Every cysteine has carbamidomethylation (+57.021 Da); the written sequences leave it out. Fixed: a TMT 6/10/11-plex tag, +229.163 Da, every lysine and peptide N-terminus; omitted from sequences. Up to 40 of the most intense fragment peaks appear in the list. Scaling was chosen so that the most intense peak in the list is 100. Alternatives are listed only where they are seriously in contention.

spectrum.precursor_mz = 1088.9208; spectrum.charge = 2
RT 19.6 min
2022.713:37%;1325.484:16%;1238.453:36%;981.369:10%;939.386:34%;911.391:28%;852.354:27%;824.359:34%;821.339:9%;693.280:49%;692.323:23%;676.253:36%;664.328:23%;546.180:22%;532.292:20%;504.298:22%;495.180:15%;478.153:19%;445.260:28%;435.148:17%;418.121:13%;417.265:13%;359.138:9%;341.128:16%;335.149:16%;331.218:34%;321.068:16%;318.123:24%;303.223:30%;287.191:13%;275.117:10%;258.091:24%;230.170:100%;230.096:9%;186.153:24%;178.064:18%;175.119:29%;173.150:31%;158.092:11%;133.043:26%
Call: TNSCCSPCCQPTCCR [99%]
Modified residues: only the fixed ones; Formula: C77[13C]4H134N27[15N]O30S6; Calculated monoisotopic mass: 2175.8249 Da; Mass error: +1.0 ppm; Cleavages seen: 12 of 14; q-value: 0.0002; Neutral mass: 2175.827 Da; Order not shown by the fragments: P7-C8, P11-T12
What each peak is: 133.043 = Imm-C(cam) | 158.092 = y1-NH3 | 175.119 = y1 | 230.096 = PC-CO internal | 230.170 = cleaved tag | 258.091 = PC internal | 303.223 = a1 | 318.123 = y2-NH3 | 321.068 = CC internal | 331.218 = b1 | 335.149 = y2 | 341.128 = PTC-H2O internal | 359.138 = PTC internal | 417.265 = a2 | 418.121 = PCC internal | 445.260 = b2 | 478.153 = y3-NH3 | 495.180 = y3 | 504.298 = a3 | 532.292 = b3 | 546.180 = PCCQ internal | 664.328 = a4 | 676.253 = y5-NH3 | 692.323 = b4 | 693.280 = y5 | 821.339 = y6 | 824.359 = a5 | 852.354 = b5 | 911.391 = a6 | 939.386 = b6 | 981.369 = y7 | 1238.453 = y9 | 1325.484 = y10

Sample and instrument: The sample was sourced from Mus musculus. Digested with trypsin. Which instrument and fragmentation? Q Exactive HF and HCD.